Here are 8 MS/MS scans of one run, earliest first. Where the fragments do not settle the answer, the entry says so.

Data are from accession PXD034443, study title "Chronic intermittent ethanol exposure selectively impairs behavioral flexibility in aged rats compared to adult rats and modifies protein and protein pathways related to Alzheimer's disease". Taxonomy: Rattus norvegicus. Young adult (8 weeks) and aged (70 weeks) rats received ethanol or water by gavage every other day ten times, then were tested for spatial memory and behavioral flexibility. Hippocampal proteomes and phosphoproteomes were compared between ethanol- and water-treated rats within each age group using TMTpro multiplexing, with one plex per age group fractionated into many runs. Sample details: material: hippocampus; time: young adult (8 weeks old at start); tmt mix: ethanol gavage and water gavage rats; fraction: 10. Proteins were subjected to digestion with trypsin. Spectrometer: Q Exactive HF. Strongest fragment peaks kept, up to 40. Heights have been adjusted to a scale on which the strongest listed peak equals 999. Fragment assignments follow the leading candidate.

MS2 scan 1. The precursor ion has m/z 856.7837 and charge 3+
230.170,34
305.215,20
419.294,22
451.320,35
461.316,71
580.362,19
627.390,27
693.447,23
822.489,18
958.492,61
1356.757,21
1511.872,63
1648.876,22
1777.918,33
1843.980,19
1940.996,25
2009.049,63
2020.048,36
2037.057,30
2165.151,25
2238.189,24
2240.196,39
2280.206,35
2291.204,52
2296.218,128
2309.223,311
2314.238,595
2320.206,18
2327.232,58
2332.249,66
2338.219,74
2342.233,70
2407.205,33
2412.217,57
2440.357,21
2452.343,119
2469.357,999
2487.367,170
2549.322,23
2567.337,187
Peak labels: 451.320: y_1+, 580.362: y_2+, 693.447: y_3+, 822.489: y_4+, 1843.980: y_10+, 461.316: b_1+, 627.390: b_3-H3PO4+, 958.492: b_6-H3PO4+, 1648.876: b_9-H3PO4+, 1777.918: b_10-H3PO4+, 2020.048: b_12-H3PO4+, 305.215: cleaved tag
Match: (tmtpro)-RPS(ph)ESDK(tmtpro)EEELEK(tmtpro)
Certainty: leaning
Could also be: (tmtpro)-RPSES(ph)DK(tmtpro)EEELEK(tmtpro) (doubtful)

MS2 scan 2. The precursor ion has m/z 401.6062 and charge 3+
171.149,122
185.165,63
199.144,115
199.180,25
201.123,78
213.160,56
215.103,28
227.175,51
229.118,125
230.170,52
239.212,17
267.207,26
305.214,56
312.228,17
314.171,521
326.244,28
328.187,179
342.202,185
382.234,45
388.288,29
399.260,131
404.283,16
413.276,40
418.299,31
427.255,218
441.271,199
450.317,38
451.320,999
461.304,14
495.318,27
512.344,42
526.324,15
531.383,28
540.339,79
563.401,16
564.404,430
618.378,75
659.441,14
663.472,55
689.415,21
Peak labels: 451.320: y_1+, 564.404: y_2+, 663.472: y_3+, 199.144: b_2+, 314.171: b_3+, 427.255: b_4+, 540.339: b_5+, 171.149: a_2+, 399.260: a_4+, 512.344: a_5+, 185.165: int LV-CO, 199.180: int LL-CO, 201.123: int DL-CO, 213.160: int LV, 215.103: int VD, 227.175: int LL, 229.118: int DL, 326.244: int LLV, 328.187: int VDL, 342.202: int DLL, 441.271: int VDLL, 305.214: cleaved tag
Match: VVDLLVIK(tmtpro)
Certainty: confident
Calculated monoisotopic mass: 1201.7971 Da | Matched intensity: 88% | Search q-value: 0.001

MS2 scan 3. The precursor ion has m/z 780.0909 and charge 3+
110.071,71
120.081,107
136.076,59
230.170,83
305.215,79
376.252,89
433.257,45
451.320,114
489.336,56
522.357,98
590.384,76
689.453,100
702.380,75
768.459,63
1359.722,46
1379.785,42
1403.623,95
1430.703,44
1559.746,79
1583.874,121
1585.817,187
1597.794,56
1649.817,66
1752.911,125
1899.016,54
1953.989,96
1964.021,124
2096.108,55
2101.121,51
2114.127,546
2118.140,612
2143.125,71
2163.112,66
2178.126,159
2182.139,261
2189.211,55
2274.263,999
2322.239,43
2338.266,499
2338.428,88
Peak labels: 451.320: y_1+, 522.357: y_2+, 1649.817: y_11+, 376.252: b_1+, 489.336: b_2+, 590.384: b_3+, 689.453: b_4+, 1359.722: y_9-CH4SO+, 1585.817: y_11-CH4SO+, 1899.016: y_14-CH4SO+, 1752.911: b_13-CH4SO+, 2338.266: p+, 120.081: Imm-F, 305.215: cleaved tag
Match: (tmtpro)-ALTVPELTQQM(ox)FDAK(tmtpro) + a sodium ion in place of a proton (+21.982 Da) (site open)
Certainty: tentative

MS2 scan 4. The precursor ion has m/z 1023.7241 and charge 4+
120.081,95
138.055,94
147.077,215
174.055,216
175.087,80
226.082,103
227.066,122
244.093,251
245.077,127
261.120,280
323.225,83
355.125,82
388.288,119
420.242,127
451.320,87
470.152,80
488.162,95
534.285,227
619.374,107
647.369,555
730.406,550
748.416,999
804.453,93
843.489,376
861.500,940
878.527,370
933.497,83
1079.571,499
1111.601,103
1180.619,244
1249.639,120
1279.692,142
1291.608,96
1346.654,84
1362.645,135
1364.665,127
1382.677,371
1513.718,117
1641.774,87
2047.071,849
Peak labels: 147.077: y_1+, 261.120: y_2+, 420.242: b_1+, 534.285: b_2+, 647.369: b_3+, 748.416: b_4+, 861.500: b_5+, 1079.571: b_6+, 1180.619: b_7+, 1382.677: b_9+, 1513.718: b_10+, 1641.774: b_11+, 244.093: y_2-NH3+, 488.162: y_4-NH3+, 730.406: b_4-H2O+, 843.489: b_5-H2O+, 1249.639: b_8-H2O+, 1364.665: b_9-H2O+, 619.374: a_3+, 227.066: int ED-H2O, 245.077: int ED, 804.453: int EQNK(tmtpro)
Match: (tmtpro)-DNLTLW(diox)TSDMQGDGEEQNK(tmtpro)EALQDVEDENQ
Certainty: tentative

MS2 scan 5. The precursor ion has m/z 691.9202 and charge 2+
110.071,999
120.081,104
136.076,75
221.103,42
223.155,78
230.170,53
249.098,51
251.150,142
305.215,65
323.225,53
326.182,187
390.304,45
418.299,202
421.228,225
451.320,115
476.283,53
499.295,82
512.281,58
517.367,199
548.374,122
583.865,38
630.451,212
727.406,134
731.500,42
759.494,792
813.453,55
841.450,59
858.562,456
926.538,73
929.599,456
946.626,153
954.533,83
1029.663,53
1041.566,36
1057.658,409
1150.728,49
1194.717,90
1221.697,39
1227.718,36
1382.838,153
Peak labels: 326.182: y_3+, 418.299: b_1+, 517.367: b_2+, 630.451: b_3+, 759.494: b_4+, 858.562: b_5+, 929.599: b_6+, 1057.658: b_7+, 1194.717: b_8+, 390.304: a_1+, 731.500: a_4+, 1029.663: a_7+, 1382.838: p+, 223.155: int HL-CO, 251.150: int HL, 110.071: Imm-H, 305.215: cleaved tag
Match: (tmtpro)-LVLEVAQHLG
Certainty: confident
Calculated monoisotopic mass: 1381.8254 Da | Matched intensity: 72% | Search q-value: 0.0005

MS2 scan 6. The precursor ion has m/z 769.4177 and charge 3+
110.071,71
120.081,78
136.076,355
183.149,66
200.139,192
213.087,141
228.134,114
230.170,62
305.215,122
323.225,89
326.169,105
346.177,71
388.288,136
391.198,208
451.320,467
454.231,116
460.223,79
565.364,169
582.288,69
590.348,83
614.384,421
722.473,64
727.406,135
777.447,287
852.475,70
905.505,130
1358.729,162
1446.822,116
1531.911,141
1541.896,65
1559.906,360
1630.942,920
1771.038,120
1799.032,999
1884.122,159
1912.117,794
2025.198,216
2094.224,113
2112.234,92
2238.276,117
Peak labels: 451.320: y_1+, 614.384: y_2+, 777.447: y_3+, 905.505: y_4+, 1358.729: y_8+, 228.134: b_2+, 391.198: b_3+, 727.406: y_9-H2O++, 200.139: a_2+, 326.169: int IPD, 346.177: int TFP, 454.231: int PDLQ, 582.288: int PDLQQ, 120.081: Imm-F, 136.076: Imm-Y, 305.215: cleaved tag
Match: NLYVTFPIPDLQQYYK(tmtpro)
Certainty: fairly confident
Calculated monoisotopic mass: 2305.2319 Da | Matched intensity: 37% | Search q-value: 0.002

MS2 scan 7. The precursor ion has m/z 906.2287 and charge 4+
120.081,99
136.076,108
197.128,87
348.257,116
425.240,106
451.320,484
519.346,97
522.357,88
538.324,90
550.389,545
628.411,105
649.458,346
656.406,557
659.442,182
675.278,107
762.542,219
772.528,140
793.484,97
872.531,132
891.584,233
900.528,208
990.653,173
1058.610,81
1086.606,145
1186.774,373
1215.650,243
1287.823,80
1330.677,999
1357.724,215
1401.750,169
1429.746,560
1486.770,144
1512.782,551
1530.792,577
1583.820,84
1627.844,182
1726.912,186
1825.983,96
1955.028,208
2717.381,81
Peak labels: 451.320: y_1+, 522.357: y_2+, 1357.724: y_9+, 659.442: b_4+, 772.528: b_5+, 120.081: Imm-F, 136.076: Imm-Y
Match: (tmtpro)-LGLALN(deam)YSVFYYEIQNAPEQAC(cam)HLAK(tmtpro)
Certainty: doubtful
Could also be: (tmtpro)-LGLALNYSVFYYEIQN(deam)APEQAC(cam)HLAK(tmtpro) (doubtful)

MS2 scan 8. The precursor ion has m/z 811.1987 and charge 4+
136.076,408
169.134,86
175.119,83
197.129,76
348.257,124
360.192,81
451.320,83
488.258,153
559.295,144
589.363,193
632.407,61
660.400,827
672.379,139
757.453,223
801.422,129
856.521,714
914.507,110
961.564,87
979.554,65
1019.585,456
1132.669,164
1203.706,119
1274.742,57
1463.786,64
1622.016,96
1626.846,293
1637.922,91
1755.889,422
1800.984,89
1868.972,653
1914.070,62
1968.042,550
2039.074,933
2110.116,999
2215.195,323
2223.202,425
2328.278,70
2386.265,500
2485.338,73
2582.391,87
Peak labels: 175.119: y_1+, 488.258: y_5+, 559.295: y_6+, 672.379: y_7+, 801.422: y_8+, 914.507: y_9+, 1463.786: y_14+, 1626.846: y_15+, 1755.889: y_16+, 1868.972: y_17+, 1968.042: y_18+, 2039.074: y_19+, 2110.116: y_20+, 2223.202: y_21+, 2386.265: y_22+, 2485.338: y_23+, 2582.391: y_24+, 589.363: b_4+, 660.400: b_5+, 757.453: b_6+, 856.521: b_7+, 1019.585: b_8+, 1132.669: b_9+, 1203.706: b_10+, 1274.742: b_11+, 2215.195: b_19+, 2328.278: b_20+, 632.407: a_5+, 169.134: int PV-CO, 197.129: int PV, 360.192: int PVY, 136.076: Imm-Y
Match: (tmtpro)-VGAGAPVYLAAVLEYLTAEILELAGNAAR with a sodium ion in place of a proton (+21.982 Da) (unlocalised)
Certainty: fairly confident